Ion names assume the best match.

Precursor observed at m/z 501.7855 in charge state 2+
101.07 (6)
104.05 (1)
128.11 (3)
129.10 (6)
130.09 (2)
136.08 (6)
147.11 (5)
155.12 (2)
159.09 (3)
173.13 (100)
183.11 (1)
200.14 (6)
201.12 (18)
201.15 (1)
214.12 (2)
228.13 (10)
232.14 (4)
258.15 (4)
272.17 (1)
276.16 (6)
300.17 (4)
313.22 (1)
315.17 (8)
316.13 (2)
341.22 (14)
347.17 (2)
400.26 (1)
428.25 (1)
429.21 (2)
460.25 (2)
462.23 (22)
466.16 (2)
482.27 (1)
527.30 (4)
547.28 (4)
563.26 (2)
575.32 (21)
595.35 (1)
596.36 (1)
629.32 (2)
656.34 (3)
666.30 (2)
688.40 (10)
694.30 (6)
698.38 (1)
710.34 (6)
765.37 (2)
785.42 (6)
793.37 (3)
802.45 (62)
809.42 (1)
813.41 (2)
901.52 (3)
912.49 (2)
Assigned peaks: 147.11 (y1 +K) | 276.16 (y2 +E) | 462.23 (y3 +W) | 575.32 (y4 +L) | 688.40 (y5 +I) | 802.45 (y6 +N) | 901.52 (y7 +V) | 201.12 (b2 +TV) | 315.17 (b3 +N) | 428.25 (b4 +I) | 129.10 (y1-H2O) | 130.09 (y1-NH3) | 258.15 (y2-H2O) | 785.42 (y6-NH3) | 183.11 (b2-H2O) | 173.13 (a2) | 400.26 (a4) | 200.14 (int(NI-CO)) | 214.12 (int(VN)) | 228.13 (int(NI)) | 272.17 (int(LW-CO)) | 300.17 (int(LW)) | 316.13 (int(WE)) | 341.22 (int(NIL)) | 429.21 (int(LWE)) | 527.30 (int(NILW)) | 159.09 (imm W)
ID: TVNILWEK (very high)
PTMs: none | Molecular formula: C47H75N11O13 | Bonds covered: 7 of 7 | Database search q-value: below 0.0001 | Taxon: Akkermansia muciniphila | Measured neutral mass: 1001.556 Da
Likely interfering peptide: GRFDSMVYSLDGR/3 at m/z 501.57, with 232.14 (y2) | 347.17 (y3) | 460.25 (y4) | 547.28 (y5) | 563.26 (b5) | 694.30 (b6) | 710.34 (y6) | 793.37 (b7) | 809.42 (y7)

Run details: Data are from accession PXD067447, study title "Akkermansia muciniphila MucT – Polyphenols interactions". Species of origin: Akkermansia muciniphila ATCC BAA-835. Conditions of this sample: strain: MucT (ATCC BAA-835); material: cells; medium: basal medium; treatment: vehicle control; time: 12 h. Digest: trypsin. Acquisition details: instrument Orbitrap Exploris 480, fragmentation HCD.